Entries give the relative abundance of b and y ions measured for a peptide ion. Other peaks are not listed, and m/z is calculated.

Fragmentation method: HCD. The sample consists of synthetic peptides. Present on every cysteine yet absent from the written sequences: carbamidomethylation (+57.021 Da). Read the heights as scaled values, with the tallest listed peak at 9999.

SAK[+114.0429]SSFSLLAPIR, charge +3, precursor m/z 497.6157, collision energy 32
<peaks>
159.076;400 <b2>
175.119;1300 <y1>
193.132;1400 <y3^2>
228.650;300 <y4^2>
285.192;100 <y5^2>
288.203;400 <y2>
385.256;6801 <y3>
401.214;800 <b3>
405.193;200 <b7^2>
456.293;9999 <y4>
488.246;500 <b4>
569.377;9301 <y5>
575.278;300 <b5>
682.461;1500 <y6>
722.347;700 <b6>
769.493;1400 <y7>
809.379;1999 <b7>
922.463;1800 <b8>
1003.594;200 <y9>
1035.547;100 <b9>
1090.625;100 <y10>
</peaks>

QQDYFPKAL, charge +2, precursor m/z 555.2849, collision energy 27
<peaks>
132.102;800 <y1>
203.139;1400 <y2>
257.124;900 <b2>
331.234;1300 <y3>
372.151;200 <b3>
428.287;9999 <y4>
454.219;200 <b7^2>
489.738;700 <b8^2>
535.215;400 <b4>
575.355;5097 <y5>
682.283;900 <b5>
738.419;1300 <y6>
779.336;300 <b6>
853.445;3300 <y7>
978.468;100 <b8>
981.504;300 <y8>
</peaks>

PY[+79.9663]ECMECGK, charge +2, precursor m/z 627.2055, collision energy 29
<peaks>
147.113;6298 <y1>
204.134;6401 <y2>
341.090;8100 <b2>
364.165;8700 <y3>
470.132;7201 <b3>
493.208;2400 <y4>
761.203;3100 <b5>
784.279;3200 <y6>
890.246;6298 <b6>
913.321;9999 <y7>
1156.351;6699 <y8>
</peaks>

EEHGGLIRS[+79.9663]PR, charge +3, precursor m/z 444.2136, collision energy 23
<peaks>
175.119;300 <y1>
259.092;400 <b2>
272.172;9999 <y2>
396.151;600 <b3>
411.223;100 <y6^2>
439.734;300 <y7^2>
446.735;200 <b8^2>
468.245;2700 <y8^2>
530.235;2900 <b9^2>
536.774;2900 <y9^2>
578.761;100 <b10^2>
601.296;100 <y10^2>
623.278;100 <b6>
</peaks>

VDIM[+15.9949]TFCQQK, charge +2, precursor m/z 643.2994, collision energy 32
<peaks>
147.113;2199 <y1>
215.103;3798 <b2>
275.171;1400 <y2>
328.187;2099 <b3>
403.230;1100 <y3>
475.222;800 <b4>
479.710;800 <y7^2>
536.252;1100 <y8^2>
563.261;4499 <y4>
576.270;300 <b5>
710.329;4399 <y5>
723.338;200 <b6>
811.377;9999 <y6>
958.412;5297 <y7>
1071.496;1200 <y8>
1186.523;1400 <y9>
</peaks>

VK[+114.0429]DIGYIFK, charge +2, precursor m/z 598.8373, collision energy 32
<peaks>
147.113;2300 <y1>
294.181;5000 <y2>
342.214;800 <b2>
407.265;1700 <y3>
457.241;1100 <b3>
549.303;3401 <y8^2>
570.325;2600 <b4>
627.346;3100 <b5>
740.434;2700 <y6>
790.409;1800 <b6>
855.461;9999 <y7>
903.493;1500 <b7>
1050.562;400 <b8>
1097.599;2199 <y8>
</peaks>

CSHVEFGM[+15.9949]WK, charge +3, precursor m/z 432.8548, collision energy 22
<peaks>
147.113;707 <y1>
193.068;202 <b3^2>
242.602;1010 <b4^2>
269.128;808 <y4^2>
307.124;7978 <b5^2>
333.192;1919 <y2>
342.662;3737 <y5^2>
380.658;1010 <b6^2>
385.129;5654 <b3>
409.169;505 <b7^2>
456.718;505 <y7^2>
480.228;1515 <y3>
482.686;202 <b8^2>
484.197;2727 <b4>
525.247;909 <y8^2>
537.249;9999 <y4>
568.763;4140 <y9^2>
613.240;4948 <b5>
684.317;9999 <y5>
760.308;202 <b6>
813.360;2727 <y6>
817.330;505 <b7>
912.428;404 <y7>
964.365;505 <b8>
</peaks>